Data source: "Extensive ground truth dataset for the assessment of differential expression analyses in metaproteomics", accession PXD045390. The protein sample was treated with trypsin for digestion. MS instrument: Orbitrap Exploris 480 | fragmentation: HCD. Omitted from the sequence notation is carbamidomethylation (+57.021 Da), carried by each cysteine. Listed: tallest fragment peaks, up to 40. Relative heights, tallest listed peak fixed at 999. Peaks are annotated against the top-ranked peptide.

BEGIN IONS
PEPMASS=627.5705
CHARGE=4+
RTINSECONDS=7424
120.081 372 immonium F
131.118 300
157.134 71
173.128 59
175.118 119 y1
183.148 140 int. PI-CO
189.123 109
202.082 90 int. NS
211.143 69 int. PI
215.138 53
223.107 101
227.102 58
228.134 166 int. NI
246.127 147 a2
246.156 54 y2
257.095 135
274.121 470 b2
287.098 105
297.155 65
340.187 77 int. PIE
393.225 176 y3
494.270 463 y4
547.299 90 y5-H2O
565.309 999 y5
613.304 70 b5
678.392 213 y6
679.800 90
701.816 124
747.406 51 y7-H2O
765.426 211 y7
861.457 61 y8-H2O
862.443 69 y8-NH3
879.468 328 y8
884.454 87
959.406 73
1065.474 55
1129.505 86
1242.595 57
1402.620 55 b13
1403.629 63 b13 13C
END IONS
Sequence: ICPIETPEGPNIGLINSLATFAR, carrying an aluminium ion in place of three protons (+23.958 Da) at an undetermined site, probability 90%
Measured neutral mass: 2506.253 Da